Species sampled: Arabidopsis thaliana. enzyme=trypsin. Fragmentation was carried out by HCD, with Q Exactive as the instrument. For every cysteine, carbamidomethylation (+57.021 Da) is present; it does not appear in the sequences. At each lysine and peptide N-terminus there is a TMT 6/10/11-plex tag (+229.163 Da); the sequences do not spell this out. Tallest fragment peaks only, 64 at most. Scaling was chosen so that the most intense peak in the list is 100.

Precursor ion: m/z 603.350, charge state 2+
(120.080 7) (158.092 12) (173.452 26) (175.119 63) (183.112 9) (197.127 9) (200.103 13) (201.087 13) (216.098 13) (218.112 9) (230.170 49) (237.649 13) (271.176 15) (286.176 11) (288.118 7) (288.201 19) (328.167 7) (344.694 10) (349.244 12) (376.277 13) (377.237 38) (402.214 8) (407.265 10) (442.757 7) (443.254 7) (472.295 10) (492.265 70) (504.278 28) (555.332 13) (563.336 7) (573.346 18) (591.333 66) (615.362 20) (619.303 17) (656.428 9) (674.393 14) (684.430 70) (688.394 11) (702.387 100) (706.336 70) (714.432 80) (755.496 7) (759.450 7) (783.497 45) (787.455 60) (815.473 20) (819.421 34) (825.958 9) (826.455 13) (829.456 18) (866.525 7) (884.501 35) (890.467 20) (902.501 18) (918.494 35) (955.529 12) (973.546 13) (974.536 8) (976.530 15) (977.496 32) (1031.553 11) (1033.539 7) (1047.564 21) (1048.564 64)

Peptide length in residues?
Length: 8 residues.

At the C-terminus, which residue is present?
R, arginine.

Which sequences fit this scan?
FDVPVMLR
Estimated probability: 99%
Next best: none

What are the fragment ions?
175.119 = y1 | 288.201 = y2 | 615.362 = y5 | 714.432 = y6 | 829.456 = y7 | 377.237 = b1 | 492.265 = b2 | 591.333 = b3 | 787.455 = b5 | 918.494 = b6 | 158.092 = y1-17 | 271.176 = y2-17 | 402.214 = y3-17 | 349.244 = a1 | 563.336 = a3 | 328.167 = int(PVM) | 120.080 = Imm-F | 230.170 = cleaved tag